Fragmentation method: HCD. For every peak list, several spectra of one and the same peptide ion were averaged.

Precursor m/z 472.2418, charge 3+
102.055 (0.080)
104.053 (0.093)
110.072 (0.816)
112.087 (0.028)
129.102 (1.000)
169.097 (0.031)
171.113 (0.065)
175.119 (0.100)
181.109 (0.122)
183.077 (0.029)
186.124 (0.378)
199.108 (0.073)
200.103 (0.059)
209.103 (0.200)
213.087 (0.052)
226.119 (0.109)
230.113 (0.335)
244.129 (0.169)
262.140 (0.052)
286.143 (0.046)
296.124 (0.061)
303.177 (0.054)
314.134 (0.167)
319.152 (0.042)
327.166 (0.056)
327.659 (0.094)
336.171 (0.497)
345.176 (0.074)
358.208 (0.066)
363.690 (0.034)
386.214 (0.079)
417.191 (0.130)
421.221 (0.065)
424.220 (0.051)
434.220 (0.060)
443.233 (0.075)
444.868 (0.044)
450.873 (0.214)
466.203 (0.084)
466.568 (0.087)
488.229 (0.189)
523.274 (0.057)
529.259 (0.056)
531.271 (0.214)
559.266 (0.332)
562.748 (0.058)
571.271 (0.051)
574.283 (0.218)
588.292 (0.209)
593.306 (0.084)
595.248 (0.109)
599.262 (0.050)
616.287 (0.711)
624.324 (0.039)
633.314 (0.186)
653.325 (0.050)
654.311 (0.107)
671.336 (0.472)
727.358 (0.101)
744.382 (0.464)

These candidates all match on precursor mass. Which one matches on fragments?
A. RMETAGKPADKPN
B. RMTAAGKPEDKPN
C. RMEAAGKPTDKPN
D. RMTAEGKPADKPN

Answer C: RMEAAGKPTDKPN.

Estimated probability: 99%
Peak annotations: 616.29 [b6] | 336.17 [y6 2+] | 671.34 [y6] | 744.38 [b7] | 186.12 [internal GK] | 230.11 [y2] | 559.27 [b5] | 574.28 [y5] | 531.27 [a5] | 588.29 [a6] | 488.23 [b4] | 633.31 [b12-NH3 2+] | 244.13 [internal DK] | 314.13 [internal PTD] | 417.19 [b3] | 654.31 [y6-NH3] | 727.36 [b7-NH3] | 327.66 [y6-NH3 2+] | 104.05 [imm. M] | 466.57 [precursor-NH3 3+] | 593.31 [b11 2+] | 102.06 [imm. E] | 345.18 [internal TDK] | 199.11 [internal PT] | 358.21 [y3] | 171.11 [internal PT-CO] | 421.22 [b8 2+] | 296.12 [internal PTD-H2O] | 200.10 [internal AAG] | 529.26 [b10 2+] | 327.17 [y6-H2O 2+] | 213.09 [y2-NH3] | 653.33 [y6-H2O] | 599.26 [b6-NH3] | 363.69 [b7-H2O 2+] | 112.09 [imm. R-NH3]